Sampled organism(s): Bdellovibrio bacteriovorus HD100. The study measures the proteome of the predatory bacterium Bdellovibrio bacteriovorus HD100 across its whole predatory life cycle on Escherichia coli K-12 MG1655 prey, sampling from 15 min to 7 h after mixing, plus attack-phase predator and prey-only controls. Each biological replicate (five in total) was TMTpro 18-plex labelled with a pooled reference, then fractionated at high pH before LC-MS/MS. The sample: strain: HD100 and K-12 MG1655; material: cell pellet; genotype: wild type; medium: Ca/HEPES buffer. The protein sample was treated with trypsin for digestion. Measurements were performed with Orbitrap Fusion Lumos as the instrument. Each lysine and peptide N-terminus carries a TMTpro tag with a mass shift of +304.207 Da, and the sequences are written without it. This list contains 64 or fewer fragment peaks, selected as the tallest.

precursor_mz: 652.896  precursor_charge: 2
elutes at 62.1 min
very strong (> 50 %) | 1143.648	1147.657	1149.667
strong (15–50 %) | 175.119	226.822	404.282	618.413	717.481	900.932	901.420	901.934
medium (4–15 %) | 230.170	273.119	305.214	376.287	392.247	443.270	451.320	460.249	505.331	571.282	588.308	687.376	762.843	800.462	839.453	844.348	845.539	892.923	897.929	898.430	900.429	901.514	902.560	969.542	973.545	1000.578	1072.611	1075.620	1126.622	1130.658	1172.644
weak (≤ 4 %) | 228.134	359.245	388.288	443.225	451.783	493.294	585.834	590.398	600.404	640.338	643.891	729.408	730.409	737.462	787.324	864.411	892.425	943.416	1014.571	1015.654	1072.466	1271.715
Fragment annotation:
175.12 y1 +R
460.25 y4 +GID
588.31 y5 +Q
687.38 y6 +V
800.46 y7 +L
901.51 y8 +T
404.28 b1 +V
505.33 b2 +T
618.41 b3 +L
717.48 b4 +V
845.54 b5 +Q
902.56 b6 +G
1015.65 b7 +I
273.12 y2-NH3
443.23 y4-NH3
571.28 y5-NH3
600.40 b3-H2O
376.29 a1
643.89 parent-H2O++
305.21 tag ion
Likeliest peptide: VTLVQGIDR
ID confidence: 99%
Chemical formula: C51[13C]7H102N14[15N]2O17; Share of listed intensity explained: 26%; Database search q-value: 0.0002; From protein: Nucleotide-binding protein Bd0338 (Bd0338, Q6MQW5); Species: Bdellovibrio bacteriovorus; Neutral mass: 1303.777 Da; Residues whose order the peaks leave open: none